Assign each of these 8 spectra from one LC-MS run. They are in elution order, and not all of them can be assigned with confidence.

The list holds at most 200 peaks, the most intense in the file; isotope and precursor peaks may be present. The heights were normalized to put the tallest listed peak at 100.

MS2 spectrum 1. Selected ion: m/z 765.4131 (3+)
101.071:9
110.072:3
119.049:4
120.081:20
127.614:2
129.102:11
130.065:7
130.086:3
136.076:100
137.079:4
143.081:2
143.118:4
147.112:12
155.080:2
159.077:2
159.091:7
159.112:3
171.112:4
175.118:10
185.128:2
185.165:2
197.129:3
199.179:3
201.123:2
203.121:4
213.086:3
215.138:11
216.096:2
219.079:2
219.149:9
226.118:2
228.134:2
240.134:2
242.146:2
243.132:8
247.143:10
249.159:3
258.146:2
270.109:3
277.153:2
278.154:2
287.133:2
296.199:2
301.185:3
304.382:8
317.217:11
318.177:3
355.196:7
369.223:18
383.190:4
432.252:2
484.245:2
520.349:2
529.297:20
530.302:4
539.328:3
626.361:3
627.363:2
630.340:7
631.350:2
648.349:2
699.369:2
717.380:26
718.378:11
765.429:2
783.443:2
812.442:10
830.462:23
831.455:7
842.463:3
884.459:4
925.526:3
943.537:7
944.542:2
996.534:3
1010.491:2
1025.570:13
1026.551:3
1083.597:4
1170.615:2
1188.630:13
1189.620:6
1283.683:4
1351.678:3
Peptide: ELVQGLKGD[+14.0157]AYYLISTPDGIK
Probability correct: 55%
Could also be: ELVQGLK[+14.0157]GDAYYLISTPDGIK 30%; something unlisted 15%
Measured neutral mass: 2293.217 Da
Fragment matches (best match):
y1: 147.112
y3: 317.217
y3^2+: 159.112
y4: 432.252
y5: 529.297
y6: 630.340
y7: 717.380
y8: 830.462
y9: 943.537
y19^2+: 1026.551
b2: 243.132
b10: 1025.570
b11: 1188.630
b12: 1351.678
y1-18: 129.102
y1-17: 130.086
y7-18: 699.369
y8-18: 812.442
y9-18: 925.526
b11-18: 1170.615
a2: 215.138
int GL-28: 143.118
int GL: 171.112
int IS: 201.123
int PD: 213.086
int VQ: 228.134
int YL-28: 249.159
int PDG: 270.109
int YL: 277.153
int PDGI: 383.190
immonium Q: 101.071
immonium Y: 136.076
immonium Y isotope: 137.079
y5 isotope: 530.302
y7 isotope: 718.378
y9 isotope: 944.542

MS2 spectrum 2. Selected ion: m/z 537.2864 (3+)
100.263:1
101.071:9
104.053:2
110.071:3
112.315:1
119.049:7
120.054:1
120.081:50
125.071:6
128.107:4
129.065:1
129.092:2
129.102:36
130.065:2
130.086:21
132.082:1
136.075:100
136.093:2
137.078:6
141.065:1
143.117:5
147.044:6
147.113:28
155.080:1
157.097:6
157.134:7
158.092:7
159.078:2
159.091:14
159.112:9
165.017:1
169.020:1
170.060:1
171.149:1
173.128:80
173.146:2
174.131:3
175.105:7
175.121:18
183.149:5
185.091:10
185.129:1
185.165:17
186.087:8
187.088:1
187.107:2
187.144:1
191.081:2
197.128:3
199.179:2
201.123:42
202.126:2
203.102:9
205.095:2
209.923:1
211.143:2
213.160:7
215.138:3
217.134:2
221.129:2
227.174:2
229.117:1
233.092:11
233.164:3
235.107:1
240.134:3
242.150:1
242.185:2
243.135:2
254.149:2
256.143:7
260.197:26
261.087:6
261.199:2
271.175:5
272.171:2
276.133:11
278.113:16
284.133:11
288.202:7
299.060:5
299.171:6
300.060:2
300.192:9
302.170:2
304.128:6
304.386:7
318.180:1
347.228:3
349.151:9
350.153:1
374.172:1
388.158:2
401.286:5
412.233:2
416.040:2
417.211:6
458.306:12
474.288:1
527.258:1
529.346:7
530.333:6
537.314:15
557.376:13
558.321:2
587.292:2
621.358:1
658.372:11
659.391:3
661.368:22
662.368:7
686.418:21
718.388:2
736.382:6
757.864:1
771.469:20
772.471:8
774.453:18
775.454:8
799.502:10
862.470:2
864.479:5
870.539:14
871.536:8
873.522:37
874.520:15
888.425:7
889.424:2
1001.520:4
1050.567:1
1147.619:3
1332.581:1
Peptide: YNALPWKDFVDIK isolated at M+1
Probability correct: 99%
Backbone bonds with an ion: 10 of 12
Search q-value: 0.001
Source protein: Uncharacterized protein (PCOR1329_LOCUS22611, A0ABN9RPU2)
Measured neutral mass: 1608.837 Da (M+1 peak)
Fragment matches:
y1: 147.113
y2: 260.197
y4: 474.288
y5: 621.358
y6: 736.382
y7: 864.479
y8: 1050.567
y9: 1147.619
b2: 278.113
b3: 349.151
y1-18: 129.102
y1-17: 130.086
y2-18: 242.185
y6-18: 718.388
b2-17: 261.087
int NAL: 299.171
int PWK: 412.233
int PWKD: 527.258
immonium F: 120.081
immonium Y: 136.075
immonium W: 159.091
immonium Y isotope: 137.078
y2 isotope: 261.199
b3 isotope: 350.153

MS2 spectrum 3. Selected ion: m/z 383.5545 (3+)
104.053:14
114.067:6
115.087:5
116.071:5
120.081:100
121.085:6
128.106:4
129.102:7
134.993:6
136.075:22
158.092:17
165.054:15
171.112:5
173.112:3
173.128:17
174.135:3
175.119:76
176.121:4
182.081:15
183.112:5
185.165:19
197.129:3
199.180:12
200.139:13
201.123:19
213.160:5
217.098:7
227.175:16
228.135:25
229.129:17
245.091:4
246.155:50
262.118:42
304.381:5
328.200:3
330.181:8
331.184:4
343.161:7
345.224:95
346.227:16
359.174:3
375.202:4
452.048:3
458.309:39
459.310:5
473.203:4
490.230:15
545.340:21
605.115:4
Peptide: FNLDLSLVAR isolated at M+1
Probability correct: 99%
Backbone bonds with an ion: 8 of 9
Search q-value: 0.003
Measured neutral mass: 1147.642 Da (M+1 peak)
Fragment matches:
y1: 175.119
y2: 246.155
y3: 345.224
y4: 458.309
y5: 545.340
b2: 262.118
b3: 375.202
b4: 490.230
y1-17: 158.092
y2-17: 229.129
y3-17: 328.200
b2-17: 245.091
b4-17: 473.203
int VA: 171.112
int LS-28: 173.128
int LS-18: 183.112
int LV-28: 185.165
int NL-28: 200.139
int LS: 201.123
int LV: 213.160
int NL: 228.135
int NLD: 343.161
immonium F: 120.081
immonium F isotope: 121.085
y1 isotope: 176.121
y3 isotope: 346.227
y4 isotope: 459.310

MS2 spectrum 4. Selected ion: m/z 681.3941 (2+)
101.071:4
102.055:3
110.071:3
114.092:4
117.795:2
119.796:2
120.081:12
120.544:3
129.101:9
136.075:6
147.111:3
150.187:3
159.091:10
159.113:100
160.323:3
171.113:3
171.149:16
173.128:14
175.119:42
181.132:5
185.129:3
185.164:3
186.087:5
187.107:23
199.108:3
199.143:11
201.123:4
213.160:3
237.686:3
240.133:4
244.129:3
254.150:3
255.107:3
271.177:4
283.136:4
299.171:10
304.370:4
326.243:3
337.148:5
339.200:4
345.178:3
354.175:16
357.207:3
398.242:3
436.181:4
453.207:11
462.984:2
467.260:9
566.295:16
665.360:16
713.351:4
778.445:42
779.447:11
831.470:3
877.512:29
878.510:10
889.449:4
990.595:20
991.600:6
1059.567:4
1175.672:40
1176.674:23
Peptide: SVGGALVLVLYDR
Probability correct: 75%
Could also be: something unlisted 25%
Measured neutral mass: 1360.774 Da
Fragment matches:
y1: 175.119
y3: 453.207
y4: 566.295
y5: 665.360
y6: 778.445
y7: 877.512
y8: 990.595
y11: 1175.672
b2: 187.107
b3: 244.129
y3-17: 436.181
b4-18: 283.136
b5-18: 354.175
b6-18: 467.260
a2: 159.113
int AL: 185.129
int LV-28: 185.164
int GGA: 186.087
int LV: 213.160
int GGAL: 299.171
int LVL: 326.243
immonium Y: 136.075
y6 isotope: 779.447
y7 isotope: 878.510
y8 isotope: 991.600
y11 isotope: 1176.674

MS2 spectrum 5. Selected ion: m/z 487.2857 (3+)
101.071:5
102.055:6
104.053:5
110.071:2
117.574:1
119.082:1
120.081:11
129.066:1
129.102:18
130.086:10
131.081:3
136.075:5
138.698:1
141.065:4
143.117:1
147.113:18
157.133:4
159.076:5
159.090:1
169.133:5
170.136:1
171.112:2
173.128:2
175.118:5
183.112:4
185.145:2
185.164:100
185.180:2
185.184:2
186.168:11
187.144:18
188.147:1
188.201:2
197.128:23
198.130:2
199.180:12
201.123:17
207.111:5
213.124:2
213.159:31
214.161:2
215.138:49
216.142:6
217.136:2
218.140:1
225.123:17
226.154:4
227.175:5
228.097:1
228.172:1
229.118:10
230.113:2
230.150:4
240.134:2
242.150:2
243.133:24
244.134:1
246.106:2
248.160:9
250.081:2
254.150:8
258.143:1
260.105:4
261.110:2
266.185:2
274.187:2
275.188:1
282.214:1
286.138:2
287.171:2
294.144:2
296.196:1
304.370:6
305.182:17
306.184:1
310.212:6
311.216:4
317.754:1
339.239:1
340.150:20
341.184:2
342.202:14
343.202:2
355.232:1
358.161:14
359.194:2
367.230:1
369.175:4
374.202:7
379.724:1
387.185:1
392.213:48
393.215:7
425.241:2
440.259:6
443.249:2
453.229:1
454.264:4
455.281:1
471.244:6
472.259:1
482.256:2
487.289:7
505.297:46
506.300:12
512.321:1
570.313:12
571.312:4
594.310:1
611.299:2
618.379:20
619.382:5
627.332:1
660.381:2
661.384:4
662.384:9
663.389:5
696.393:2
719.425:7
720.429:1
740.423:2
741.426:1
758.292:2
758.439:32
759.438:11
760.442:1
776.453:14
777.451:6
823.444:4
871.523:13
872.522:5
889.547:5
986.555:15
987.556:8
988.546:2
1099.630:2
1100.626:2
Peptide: VIELDLGTLLSGTK isolated at M+1
Probability correct: 99%
Backbone bonds with an ion: 12 of 13
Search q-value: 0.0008
Source protein: Clp R domain-containing protein (PCOR1329_LOCUS69694, A0ABN9WV57)
Measured neutral mass: 1458.835 Da (M+1 peak)
Fragment matches:
y1: 147.113
y2: 248.160
y3: 305.182
y4: 392.213
y5: 505.297
y6: 618.379
y7: 719.425
y8: 776.453
b2: 213.159
b3: 342.202
b4: 455.281
b5: 570.313
b7: 740.423
y1-18: 129.102
y1-17: 130.086
y2-18: 230.150
y3-18: 287.171
y4-18: 374.202
y8-18: 758.439
y8-18^2+: 379.724
y9-18: 871.523
y10-18: 986.555
y11-18: 1099.630
a2: 185.164
int GT-28: 131.081
int GT-18: 141.065
int LG-28: 143.117
int GT: 159.076
int LG: 171.112
int LS-28: 173.128
int LS-18: 183.112
int TL-28: 187.144
int TL-18: 197.128
int LL-28: 199.180
int LS: 201.123
int TL: 215.138
int IE-18: 225.123
int LL: 227.175
int SGT-18: 228.097
int LD: 229.118
int LSG-18: 240.134
int IE: 243.133
int SGT: 246.106
int LSG: 258.143
int DLG: 286.138
int ELD-18: 340.150
int ELD: 358.161
int LSGT: 359.194
int DLGT: 387.185
int IELD: 471.244
immonium E: 102.055
a2 isotope: 186.168
int TL-28 isotope: 188.147
int TL-18 isotope: 198.130
b2 isotope: 214.161
int TL isotope: 216.142
int IE isotope: 244.134
y3 isotope: 306.184
b3 isotope: 343.202
y4 isotope: 393.215
y5 isotope: 506.300
b5 isotope: 571.312
y6 isotope: 619.382
y7 isotope: 720.429
b7 isotope: 741.426
y8-18 isotope: 759.438
y8-18 2nd isotope: 760.442
y8 isotope: 777.451
y9-18 isotope: 872.522
y10-18 isotope: 987.556
y11-18 isotope: 1100.626

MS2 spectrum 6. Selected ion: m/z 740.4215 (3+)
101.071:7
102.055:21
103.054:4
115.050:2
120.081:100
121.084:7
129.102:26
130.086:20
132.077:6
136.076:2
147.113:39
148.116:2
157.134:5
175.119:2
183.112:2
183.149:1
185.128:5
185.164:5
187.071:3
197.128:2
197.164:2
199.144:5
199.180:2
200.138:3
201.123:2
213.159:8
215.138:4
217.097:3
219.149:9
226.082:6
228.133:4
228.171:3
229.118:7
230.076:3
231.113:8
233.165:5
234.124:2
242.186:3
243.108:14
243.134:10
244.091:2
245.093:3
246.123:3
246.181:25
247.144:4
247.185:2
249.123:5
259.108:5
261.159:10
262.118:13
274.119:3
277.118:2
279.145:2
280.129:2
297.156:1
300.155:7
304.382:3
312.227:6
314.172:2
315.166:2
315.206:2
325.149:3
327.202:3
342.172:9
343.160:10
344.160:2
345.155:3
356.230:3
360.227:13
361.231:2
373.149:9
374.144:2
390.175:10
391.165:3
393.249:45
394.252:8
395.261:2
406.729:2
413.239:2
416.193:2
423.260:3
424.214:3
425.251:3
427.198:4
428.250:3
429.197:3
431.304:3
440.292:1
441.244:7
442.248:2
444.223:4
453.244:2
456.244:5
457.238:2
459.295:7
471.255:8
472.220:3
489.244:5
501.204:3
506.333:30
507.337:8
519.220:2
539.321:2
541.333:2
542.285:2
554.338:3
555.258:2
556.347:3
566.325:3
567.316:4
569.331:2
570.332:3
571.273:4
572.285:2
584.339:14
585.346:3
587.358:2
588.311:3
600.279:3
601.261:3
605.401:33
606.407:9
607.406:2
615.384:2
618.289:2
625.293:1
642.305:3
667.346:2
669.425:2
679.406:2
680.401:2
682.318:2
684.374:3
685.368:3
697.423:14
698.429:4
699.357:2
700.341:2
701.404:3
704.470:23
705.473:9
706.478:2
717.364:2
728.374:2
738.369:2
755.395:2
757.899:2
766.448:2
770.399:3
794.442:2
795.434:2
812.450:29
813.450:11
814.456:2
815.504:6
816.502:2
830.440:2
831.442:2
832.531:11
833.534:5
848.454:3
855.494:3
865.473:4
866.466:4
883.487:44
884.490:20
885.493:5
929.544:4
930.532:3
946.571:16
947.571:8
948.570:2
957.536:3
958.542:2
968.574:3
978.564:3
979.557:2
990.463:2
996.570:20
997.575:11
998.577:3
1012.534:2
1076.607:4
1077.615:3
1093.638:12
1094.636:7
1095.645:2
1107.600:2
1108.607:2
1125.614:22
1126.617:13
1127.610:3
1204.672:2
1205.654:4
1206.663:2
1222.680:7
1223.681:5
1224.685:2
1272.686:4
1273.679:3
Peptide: KLNDLLDALEFNQVVIFVK isolated at M+1
Probability correct: 99%
Backbone bonds with an ion: 17 of 18
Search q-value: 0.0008
Measured neutral mass: 2218.243 Da (M+1 peak)
Fragment matches:
y1: 147.113
y2: 246.181
y3: 393.249
y3^2+: 197.128
y4: 506.333
y5: 605.401
y6: 704.470
y7: 832.531
y8: 946.571
y9: 1093.638
y10: 1222.680
b2: 242.186
b3: 356.230
b4: 471.255
b5: 584.339
b6: 697.423
b7: 812.450
b7^2+: 406.729
b8: 883.487
b9: 996.570
b10: 1125.614
b11: 1272.686
b13^2+: 757.899
y1-18: 129.102
y1-17: 130.086
y2-18: 228.171
y7-17: 815.504
y8-17: 929.544
y9-17: 1076.607
y10-18: 1204.672
y10-17: 1205.654
b4-18: 453.244
b5-18: 566.325
b5-17: 567.316
b6-18: 679.406
b6-17: 680.401
b7-18: 794.442
b8-18: 865.473
b8-17: 866.466
b9-18: 978.564
b10-18: 1107.600
b15-17^2+: 848.454
a5: 556.347
a6: 669.425
a8: 855.494
a9: 968.574
int AL-28: 157.134
int AL: 185.128
int VI-28: 185.164
int DA: 187.071
int VV: 199.144
int LN-28: 200.138
int DL-28: 201.123
int VI: 213.159
int LE-28: 215.138
int FV-28: 219.149
int LN: 228.133
int DL: 229.118
int ND: 230.076
int IF-28: 233.165
int FN-28: 234.124
int NQ: 243.108
int LE: 243.134
int FV: 247.144
int EF-28: 249.123
int EF-18: 259.108
int IF: 261.159
int FN: 262.118
int EF: 277.118
int LDA: 300.155
int VVI: 312.227
int ALE: 314.172
int QVV: 327.202
int LND: 343.160
int VIF: 360.227
int FNQ: 390.175
int LLDA: 413.239
int DALE: 429.197
int NQVV: 441.244
int LNDL: 456.244
int VVIF: 459.295
int FNQV: 489.244
int EFNQ: 519.220
immonium Q: 101.071
immonium E: 102.055
immonium F: 120.081
immonium F isotope: 121.084
y1 isotope: 148.116
y2 isotope: 247.185
int LND isotope: 344.160
int VIF isotope: 361.231
y3 isotope: 394.252
int NQVV isotope: 442.248
y4 isotope: 507.337
b5 isotope: 585.346
y5 isotope: 606.407
y5 2nd isotope: 607.406
b6 isotope: 698.429
y6 isotope: 705.473
y6 2nd isotope: 706.478
b7 isotope: 813.450
b7 2nd isotope: 814.456
y7-17 isotope: 816.502
y7 isotope: 833.534
b8 isotope: 884.490
b8 2nd isotope: 885.493
y8 isotope: 947.571
y8 2nd isotope: 948.570
b9 isotope: 997.575
b9 2nd isotope: 998.577
y9-17 isotope: 1077.615
y9 isotope: 1094.636
y9 2nd isotope: 1095.645
b10-18 isotope: 1108.607
b10 isotope: 1126.617
y10-17 isotope: 1206.663
y10 isotope: 1223.681
y10 2nd isotope: 1224.685
b11 isotope: 1273.679

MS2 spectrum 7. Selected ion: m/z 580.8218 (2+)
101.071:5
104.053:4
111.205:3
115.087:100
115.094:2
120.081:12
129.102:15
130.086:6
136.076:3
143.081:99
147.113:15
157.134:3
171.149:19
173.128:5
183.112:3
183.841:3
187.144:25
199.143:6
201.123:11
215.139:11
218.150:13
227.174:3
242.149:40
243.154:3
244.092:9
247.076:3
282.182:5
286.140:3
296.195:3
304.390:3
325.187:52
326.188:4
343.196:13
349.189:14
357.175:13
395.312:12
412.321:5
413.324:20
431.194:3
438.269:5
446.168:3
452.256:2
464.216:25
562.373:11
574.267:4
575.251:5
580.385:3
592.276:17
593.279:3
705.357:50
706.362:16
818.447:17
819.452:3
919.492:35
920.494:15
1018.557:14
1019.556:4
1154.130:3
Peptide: [+43.0058]-VVTLLENMAK
Probability correct: 90%
Backbone bonds with an ion: 8 of 9
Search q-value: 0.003
Source protein: Uncharacterized protein (PCOR1329_LOCUS56986, A0ABN9VG44)
Measured neutral mass: 1159.629 Da
Fragment matches:
y1: 147.113
y2: 218.150
y3: 349.189
y5: 592.276
y6: 705.357
y7: 818.447
y8: 919.492
y9: 1018.557
b1: 143.081
b2: 242.149
b3: 343.196
y1-18: 129.102
y1-17: 130.086
y2-17: 201.123
y5-18: 574.267
y5-17: 575.251
b3-18: 325.187
b4-18: 438.269
a1: 115.087
int TL-28: 187.144
int TL: 215.139
int LL: 227.174
int EN: 244.092
int LEN: 357.175
int ENMA: 446.168
immonium M: 104.053
b2 isotope: 243.154
b3-18 isotope: 326.188
y5 isotope: 593.279
y6 isotope: 706.362
y7 isotope: 819.452
y8 isotope: 920.494
y9 isotope: 1019.556

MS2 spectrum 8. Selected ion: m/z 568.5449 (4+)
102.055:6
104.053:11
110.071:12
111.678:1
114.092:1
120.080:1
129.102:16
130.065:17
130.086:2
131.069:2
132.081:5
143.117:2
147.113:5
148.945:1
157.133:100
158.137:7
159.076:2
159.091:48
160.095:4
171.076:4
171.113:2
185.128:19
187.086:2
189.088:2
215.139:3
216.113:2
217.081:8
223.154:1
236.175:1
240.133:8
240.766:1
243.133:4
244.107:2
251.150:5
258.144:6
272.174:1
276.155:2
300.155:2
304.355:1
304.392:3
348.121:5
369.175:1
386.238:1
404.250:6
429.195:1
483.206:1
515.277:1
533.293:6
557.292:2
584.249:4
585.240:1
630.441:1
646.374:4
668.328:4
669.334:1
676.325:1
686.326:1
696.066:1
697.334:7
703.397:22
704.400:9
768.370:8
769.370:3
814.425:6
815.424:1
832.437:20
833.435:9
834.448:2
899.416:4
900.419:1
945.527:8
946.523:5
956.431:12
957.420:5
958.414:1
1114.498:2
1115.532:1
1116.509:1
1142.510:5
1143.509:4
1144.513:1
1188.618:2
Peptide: none found
Measured neutral mass: 2270.150 Da

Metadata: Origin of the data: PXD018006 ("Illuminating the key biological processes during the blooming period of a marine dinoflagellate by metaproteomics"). The origin of the sample is Prorocentrum donghaiense. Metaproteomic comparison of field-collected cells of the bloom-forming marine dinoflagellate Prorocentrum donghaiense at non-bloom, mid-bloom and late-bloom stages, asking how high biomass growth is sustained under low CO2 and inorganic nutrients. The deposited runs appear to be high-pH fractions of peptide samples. Experimental condition: material: cells (field phytoplankton); setting: coastal sea, dinoflagellate bloom area; extract: tryptic peptides, high-pH reversed-phase fraction. The protein sample was treated with trypsin for digestion. Tandem mass spectra were obtained on Q Exactive HF by means of HCD fragmentation.